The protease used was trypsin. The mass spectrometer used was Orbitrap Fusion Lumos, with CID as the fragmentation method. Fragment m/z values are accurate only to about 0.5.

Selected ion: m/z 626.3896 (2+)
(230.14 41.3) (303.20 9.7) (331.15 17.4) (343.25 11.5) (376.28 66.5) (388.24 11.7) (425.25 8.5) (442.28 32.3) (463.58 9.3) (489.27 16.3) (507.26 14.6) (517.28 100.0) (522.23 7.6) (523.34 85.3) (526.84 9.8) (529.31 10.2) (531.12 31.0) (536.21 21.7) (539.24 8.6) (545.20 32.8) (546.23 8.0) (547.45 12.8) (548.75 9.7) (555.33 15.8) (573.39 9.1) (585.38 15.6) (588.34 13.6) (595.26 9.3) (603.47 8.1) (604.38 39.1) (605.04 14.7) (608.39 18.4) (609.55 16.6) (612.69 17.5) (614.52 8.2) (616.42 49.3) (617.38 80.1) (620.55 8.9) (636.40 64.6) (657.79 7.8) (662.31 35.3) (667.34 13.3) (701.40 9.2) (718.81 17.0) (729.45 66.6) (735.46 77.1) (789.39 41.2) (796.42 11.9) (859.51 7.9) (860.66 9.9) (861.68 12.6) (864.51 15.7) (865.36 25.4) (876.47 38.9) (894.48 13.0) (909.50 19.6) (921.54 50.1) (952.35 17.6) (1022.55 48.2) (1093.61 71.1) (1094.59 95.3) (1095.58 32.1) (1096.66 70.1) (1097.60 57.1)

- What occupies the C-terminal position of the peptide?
  K = lysine.

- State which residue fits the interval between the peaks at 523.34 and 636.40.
  With a residue mass of 113.08, leucine or isoleucine (L/I) matches the gap of 113.06.

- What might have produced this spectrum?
  (tmt)-TGEVIFK(tmt)
Chance of being right: 0.99

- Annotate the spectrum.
  303.20	a1
331.15	b1
376.28	y1
388.24	b2
489.27	a3
517.28	b3
523.34	y2
588.34	a4
616.42	b4
617.38	prec-18^2
636.40	y3
701.40	a5
729.45	b5
735.46	y4
859.51	b6-17
864.51	y5
876.47	b6
921.54	y6

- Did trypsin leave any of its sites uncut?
  There are none.

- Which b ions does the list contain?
  b1, b2, b3, b4, b5 and b6.

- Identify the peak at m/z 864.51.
  m/z 864.51 = y5; the last 5 residues (EVIFK), charge 1+.